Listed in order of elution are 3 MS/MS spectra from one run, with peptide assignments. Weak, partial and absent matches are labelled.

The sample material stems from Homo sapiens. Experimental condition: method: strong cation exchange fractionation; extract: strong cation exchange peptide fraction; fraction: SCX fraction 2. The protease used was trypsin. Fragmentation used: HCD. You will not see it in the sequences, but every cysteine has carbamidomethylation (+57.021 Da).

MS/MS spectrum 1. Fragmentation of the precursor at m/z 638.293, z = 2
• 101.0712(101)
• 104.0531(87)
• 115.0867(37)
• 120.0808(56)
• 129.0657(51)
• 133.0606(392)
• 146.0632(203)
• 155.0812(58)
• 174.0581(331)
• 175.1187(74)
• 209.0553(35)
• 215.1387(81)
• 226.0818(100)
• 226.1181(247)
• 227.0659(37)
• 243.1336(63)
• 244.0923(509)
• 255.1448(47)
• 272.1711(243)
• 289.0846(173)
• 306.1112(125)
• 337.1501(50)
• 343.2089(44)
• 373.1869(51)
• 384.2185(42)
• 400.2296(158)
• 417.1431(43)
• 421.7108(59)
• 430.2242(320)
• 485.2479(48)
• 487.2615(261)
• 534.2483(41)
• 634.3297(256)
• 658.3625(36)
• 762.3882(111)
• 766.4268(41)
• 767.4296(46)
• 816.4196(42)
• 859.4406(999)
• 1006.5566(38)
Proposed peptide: [+42.0106]-MDQPQFSGAPR
Posterior probability: 0.99
Bonds covered: 10 of 10
Peak assignments: 175.1187: y1, 272.1711: y2, 343.2089: y3, 400.2296: y4, 487.2615: y5, 634.3297: y6, 762.3882: y7, 859.4406: y8, 430.2242: y8²⁺, 174.0581: b1, 289.0846: b2, 417.1431: b3, 255.1448: y2-NH3, 373.1869: y7-NH3²⁺, 421.7108: y8-NH3²⁺, 485.2479: y9-H2O²⁺, 146.0632: a1, 129.0657: internal GA, 226.1181: internal QP, 244.0923: internal DQ, 101.0712: Imm-Q, 104.0531: Imm-M, 120.0808: Imm-F

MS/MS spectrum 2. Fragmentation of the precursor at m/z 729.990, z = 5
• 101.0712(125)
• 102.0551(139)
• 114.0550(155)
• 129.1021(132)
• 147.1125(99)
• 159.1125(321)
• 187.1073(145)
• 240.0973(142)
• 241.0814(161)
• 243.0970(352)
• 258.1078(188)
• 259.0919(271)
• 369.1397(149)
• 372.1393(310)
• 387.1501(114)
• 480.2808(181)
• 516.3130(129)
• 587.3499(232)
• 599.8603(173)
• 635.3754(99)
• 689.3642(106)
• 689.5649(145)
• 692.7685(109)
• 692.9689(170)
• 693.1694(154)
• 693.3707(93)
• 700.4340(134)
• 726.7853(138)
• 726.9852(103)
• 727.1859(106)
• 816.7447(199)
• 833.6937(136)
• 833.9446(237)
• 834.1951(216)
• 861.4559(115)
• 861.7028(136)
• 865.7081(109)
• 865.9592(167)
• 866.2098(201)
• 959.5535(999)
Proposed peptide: SVQGQLKDTQLHLDDALRGQEDLKEQLAIVER
Posterior probability: 0.60
Peak assignments: 516.3130: y4, 587.3499: y5, 700.4340: y6, 599.8603: y10²⁺, 692.7685: y30⁵⁺, 187.1073: b2, 816.7447: b22³⁺, 159.1125: a2, 101.0712: Imm-Q, 102.0551: Imm-E, 692.9689: y30⁵⁺+i, 693.1694: y30⁵⁺+2i, 693.3707: y30⁵⁺+3i

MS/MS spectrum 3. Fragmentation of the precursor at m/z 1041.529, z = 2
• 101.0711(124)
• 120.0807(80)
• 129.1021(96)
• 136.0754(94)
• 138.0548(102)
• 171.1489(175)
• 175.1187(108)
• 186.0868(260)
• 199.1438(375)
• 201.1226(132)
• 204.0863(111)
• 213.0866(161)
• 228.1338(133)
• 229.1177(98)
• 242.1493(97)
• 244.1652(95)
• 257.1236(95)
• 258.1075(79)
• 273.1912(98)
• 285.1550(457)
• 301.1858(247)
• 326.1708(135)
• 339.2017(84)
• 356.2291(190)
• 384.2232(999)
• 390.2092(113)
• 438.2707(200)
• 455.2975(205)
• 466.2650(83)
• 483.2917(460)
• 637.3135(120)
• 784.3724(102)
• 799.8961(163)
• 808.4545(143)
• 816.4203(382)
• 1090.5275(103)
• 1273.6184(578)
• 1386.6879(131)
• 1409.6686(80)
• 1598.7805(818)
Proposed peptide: VVGQVPDLPSCLPLTDNTR as its M+1 isotope
Posterior probability: 0.90
Bonds covered: 7 of 18
Peak assignments: 175.1187: y1, 390.2092: y3, 816.4203: y7, 1273.6184: y11, 637.3135: y11²⁺, 1598.7805: y14, 799.8961: y14²⁺, 199.1438: b2, 384.2232: b4, 483.2917: b5, 808.4545: b8, 466.2650: b5-NH3, 171.1489: a2, 356.2291: a4, 455.2975: a5, 186.0868: internal GQ, 201.1226: internal DL-CO, 213.0866: internal PD, 228.1338: internal QV, 229.1177: internal DL, 285.1550: internal VGQ, 326.1708: internal PDL, 101.0711: Imm-Q